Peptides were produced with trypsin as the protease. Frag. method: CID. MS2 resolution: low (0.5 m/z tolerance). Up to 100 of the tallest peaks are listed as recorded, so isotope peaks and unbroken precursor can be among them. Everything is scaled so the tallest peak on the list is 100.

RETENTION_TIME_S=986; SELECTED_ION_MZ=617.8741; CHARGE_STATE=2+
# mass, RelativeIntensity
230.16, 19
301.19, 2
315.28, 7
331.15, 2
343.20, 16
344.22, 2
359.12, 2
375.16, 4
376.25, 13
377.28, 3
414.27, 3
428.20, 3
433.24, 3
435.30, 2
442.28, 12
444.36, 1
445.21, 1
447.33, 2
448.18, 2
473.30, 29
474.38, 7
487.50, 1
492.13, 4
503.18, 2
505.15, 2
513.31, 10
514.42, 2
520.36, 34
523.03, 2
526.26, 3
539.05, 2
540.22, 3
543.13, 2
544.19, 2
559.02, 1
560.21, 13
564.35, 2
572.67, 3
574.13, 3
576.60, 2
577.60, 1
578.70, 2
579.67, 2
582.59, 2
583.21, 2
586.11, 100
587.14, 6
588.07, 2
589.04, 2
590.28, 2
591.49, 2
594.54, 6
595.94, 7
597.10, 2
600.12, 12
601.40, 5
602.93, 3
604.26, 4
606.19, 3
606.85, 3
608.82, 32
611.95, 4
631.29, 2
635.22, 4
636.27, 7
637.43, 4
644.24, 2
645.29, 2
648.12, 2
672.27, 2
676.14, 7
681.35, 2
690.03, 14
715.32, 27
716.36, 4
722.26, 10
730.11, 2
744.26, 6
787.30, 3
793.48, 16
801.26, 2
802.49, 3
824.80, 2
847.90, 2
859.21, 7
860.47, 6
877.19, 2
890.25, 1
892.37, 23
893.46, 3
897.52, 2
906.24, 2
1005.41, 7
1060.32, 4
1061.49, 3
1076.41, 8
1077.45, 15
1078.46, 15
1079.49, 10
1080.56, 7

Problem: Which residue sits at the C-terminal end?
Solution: That is lysine (K).

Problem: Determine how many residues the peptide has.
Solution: 8 residues long.

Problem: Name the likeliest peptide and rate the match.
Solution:
  (+229.16)-IVASDSGK(+229.16) (confidence 99%)

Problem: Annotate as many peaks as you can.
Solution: 376.25 (y1); 433.24 (y2); 520.36 (y3); 635.22 (y4); 722.26 (y5); 793.48 (y6); 892.37 (y7); 343.20 (b1); 442.28 (b2); 513.31 (b3); 600.12 (b4); 715.32 (b5); 802.49 (b6); 315.28 (a1); 414.27 (a2); 608.82 (precursor-H2O++); 377.28 (y1 iso1); 514.42 (b3 iso1); 716.36 (b5 iso1); 893.46 (y7 iso1)

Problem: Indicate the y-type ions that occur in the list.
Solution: y1, y2, y3, y4, y5, y6 and y7.